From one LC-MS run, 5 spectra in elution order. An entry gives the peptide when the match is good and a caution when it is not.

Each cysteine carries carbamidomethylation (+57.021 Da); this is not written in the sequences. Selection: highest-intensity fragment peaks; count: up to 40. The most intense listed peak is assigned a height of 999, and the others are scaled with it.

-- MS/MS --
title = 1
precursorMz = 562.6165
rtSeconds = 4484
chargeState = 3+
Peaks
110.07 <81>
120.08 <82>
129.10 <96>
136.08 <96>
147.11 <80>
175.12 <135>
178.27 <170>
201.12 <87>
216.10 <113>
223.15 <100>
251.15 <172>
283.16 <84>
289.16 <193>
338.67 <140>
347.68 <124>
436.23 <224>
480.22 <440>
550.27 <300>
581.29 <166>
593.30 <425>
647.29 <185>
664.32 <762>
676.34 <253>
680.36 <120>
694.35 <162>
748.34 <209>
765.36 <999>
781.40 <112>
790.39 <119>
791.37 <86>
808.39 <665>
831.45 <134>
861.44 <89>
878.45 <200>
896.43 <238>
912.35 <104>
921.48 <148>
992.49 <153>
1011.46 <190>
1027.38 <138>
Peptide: HLNDITNLTNNFGGR - 0.99
Matched peaks: 765.36 (y7), 664.32 (y6), 808.39 (b7), 480.22 (b4), 593.30 (b5), 550.27 (y5), 676.34 (b6-H2O), 436.23 (y4), 748.34 (y7-NH3), 878.45 (y8), 289.16 (y3), 647.29 (y6-NH3), 251.15 (b2), 694.35 (b6), 992.49 (y9), 921.48 (b8), 338.67 (b6-H2O^2+), 175.12 (y1), 347.68 (b6^2+), 790.39 (b7-H2O), 216.10 (int TN), 223.15 (a2), 791.37 (b7-NH3), 120.08 (F immonium), 110.07 (H immonium)

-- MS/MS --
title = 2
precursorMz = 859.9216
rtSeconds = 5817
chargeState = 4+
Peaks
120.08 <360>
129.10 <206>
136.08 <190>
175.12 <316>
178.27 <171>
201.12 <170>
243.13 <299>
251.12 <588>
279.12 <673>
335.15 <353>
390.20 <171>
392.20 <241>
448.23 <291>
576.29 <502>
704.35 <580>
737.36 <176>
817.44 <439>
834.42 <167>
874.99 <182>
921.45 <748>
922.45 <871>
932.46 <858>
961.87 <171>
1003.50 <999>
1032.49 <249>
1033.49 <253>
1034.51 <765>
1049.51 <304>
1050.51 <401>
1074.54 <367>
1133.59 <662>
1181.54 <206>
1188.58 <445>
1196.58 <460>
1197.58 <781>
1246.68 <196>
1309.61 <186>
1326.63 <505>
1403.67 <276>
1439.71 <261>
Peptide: FSTNVKDEIVLSGNSVEDVSQNAADLQQICR - 0.99
Matched peaks: 1003.50 (y8), 932.46 (y7), 1034.51 (b9), 1133.59 (b10), 704.35 (y5), 576.29 (y4), 1188.58 (y10), 817.44 (y6), 1074.54 (y9), 120.08 (F immonium), 335.15 (y2), 175.12 (y1), 243.13 (int EI), 448.23 (y3), 1403.67 (y12), 201.12 (int LS)

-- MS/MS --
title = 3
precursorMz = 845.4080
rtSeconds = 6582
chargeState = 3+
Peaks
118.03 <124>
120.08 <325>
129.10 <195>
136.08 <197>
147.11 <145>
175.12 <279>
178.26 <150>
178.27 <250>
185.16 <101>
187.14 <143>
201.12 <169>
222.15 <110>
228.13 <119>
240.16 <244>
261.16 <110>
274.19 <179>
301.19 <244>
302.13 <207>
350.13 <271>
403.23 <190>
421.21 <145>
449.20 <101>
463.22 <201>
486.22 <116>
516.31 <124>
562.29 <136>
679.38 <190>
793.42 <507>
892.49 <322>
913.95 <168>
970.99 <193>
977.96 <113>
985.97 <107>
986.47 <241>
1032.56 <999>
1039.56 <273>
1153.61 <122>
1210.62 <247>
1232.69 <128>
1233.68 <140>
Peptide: VSDFLPTATDQM(+15.99)GNFVNYIEVR picked at isotope +2 - 0.99
Matched peaks: 793.42 (y6), 120.08 (F immonium), 892.49 (y7), 175.12 (y1), 1039.56 (y8), 350.13 (int SDF), 1210.62 (y10), 986.47 (y17^2+ isotope), 302.13 (b3), 463.22 (int SDFL), 136.08 (Y immonium), 403.23 (y3), 679.38 (y5), 274.19 (y2), 421.21 (a4), 562.29 (b5), 516.31 (y4), 1153.61 (y9), 486.22 (int PTATD), 261.16 (int FL), 985.97 (y17^2+), 449.20 (b4)

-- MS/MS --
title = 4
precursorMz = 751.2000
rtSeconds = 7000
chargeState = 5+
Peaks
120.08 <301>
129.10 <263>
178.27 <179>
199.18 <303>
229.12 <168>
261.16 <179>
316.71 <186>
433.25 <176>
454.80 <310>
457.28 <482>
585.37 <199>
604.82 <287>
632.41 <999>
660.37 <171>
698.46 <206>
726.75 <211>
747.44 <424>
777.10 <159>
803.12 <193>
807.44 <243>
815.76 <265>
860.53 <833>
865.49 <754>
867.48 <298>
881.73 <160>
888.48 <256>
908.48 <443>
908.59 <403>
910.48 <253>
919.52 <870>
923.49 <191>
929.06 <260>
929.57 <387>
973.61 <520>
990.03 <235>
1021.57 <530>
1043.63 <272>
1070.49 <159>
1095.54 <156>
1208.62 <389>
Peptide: LGDVRPLNIDDVDSIIKDFHAELST(+79.97)PLLKPVNK - 0.45; else LGDVRPLNIDDVDSIIKDFHAELS(+79.97)TPLLKPVNK - 0.25; else LGDVRPLNIDDVDS(+79.97)IIKDFHAELSTPLLKPVNK - 0.10; else none of these - 0.20
Localization is not certain.
Matched peaks (first sequence): 865.49 (b8), 457.28 (y4), 908.59 (y8), 1208.62 (b11), 454.80 (y8^2+), 120.08 (F immonium), 604.82 (b11^2+), 815.76 (y21^3+), 129.10 (y1-H2O), 990.03 (b18^2+), 698.46 (y6), 585.37 (y5), 261.16 (y2), 433.25 (b8^2+)

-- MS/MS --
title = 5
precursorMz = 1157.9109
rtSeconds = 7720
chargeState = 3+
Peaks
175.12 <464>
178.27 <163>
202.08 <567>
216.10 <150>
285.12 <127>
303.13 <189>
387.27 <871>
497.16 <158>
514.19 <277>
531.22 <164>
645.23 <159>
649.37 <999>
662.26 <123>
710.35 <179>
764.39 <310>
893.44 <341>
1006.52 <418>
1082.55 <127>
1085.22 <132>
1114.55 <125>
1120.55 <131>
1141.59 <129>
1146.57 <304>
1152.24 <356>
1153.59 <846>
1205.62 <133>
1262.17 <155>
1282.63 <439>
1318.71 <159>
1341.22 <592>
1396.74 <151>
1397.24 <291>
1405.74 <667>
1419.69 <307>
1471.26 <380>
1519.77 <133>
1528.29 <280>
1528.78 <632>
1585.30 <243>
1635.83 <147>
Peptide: N(+0.98)FEGRQGALSRTHLMSPAM(+15.99)AAAAGIAGHFVDIR picked at isotope +2 - 0.35; else NFEGRQGALSRTHLMSPAM(+15.99)AAAAGIAGHFVDIR picked at isotope +3 - 0.10; else none of these - 0.55
Either deamidation, or the instrument picked a heavier isotope.
Matched peaks (first sequence): 649.37 (y5), 175.12 (y1)

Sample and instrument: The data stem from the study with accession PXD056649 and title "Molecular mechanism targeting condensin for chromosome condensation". Sample origin: Saccharomyces cerevisiae. Purified proteins crosslinked with BS3 (or EDC/NHS), resolved by SDS-PAGE, bands reduced, alkylated, digested with GluC plus trypsin or trypsin only; EASY-Spray 50 cm C18 nanoLC, Orbitrap Fusion Lumos, high/high MS and MS2 in Orbitrap. Experimental condition: material: recombinant full-length Sgo1 with condensin holo-complex; treatment: BS3 crosslinking; extract: gel band, GluC then trypsin digest. Digestion: trypsin. Instrument: Orbitrap Fusion Lumos.